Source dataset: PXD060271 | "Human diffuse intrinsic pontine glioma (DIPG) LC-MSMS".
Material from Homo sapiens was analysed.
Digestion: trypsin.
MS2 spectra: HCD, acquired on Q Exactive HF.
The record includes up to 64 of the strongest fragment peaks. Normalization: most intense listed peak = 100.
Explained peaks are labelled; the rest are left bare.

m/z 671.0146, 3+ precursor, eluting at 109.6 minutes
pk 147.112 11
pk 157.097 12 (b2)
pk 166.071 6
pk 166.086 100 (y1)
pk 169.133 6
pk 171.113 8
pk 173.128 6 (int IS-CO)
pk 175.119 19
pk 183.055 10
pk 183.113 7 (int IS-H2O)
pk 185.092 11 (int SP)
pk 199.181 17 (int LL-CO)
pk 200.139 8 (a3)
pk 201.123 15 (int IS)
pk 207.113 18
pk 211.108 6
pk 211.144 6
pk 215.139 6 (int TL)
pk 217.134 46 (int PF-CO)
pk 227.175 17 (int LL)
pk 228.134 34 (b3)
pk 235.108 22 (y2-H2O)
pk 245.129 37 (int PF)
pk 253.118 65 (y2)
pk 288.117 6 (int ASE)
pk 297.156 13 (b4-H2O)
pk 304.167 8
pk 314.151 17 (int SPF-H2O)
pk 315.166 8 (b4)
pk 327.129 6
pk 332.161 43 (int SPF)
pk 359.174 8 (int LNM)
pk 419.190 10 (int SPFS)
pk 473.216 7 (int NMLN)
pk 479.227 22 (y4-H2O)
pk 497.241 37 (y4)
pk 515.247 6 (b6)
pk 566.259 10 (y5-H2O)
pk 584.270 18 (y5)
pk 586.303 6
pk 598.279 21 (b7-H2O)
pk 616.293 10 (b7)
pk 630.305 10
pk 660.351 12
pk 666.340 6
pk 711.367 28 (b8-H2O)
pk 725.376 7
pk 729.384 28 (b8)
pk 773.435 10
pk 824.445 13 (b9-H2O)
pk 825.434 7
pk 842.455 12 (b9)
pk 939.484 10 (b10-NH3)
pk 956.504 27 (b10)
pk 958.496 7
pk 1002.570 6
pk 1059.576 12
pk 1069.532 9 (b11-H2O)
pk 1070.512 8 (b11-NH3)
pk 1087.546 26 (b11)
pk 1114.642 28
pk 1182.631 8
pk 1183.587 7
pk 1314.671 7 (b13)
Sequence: VGASEATLLNMLNISPFSF
Reliability: 0.99
Mods: none
Calculated monoisotopic mass: 2010.0132 Da
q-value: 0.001
Neutral mass: 2010.022 Da
Peptide ends: one end was not made by the enzyme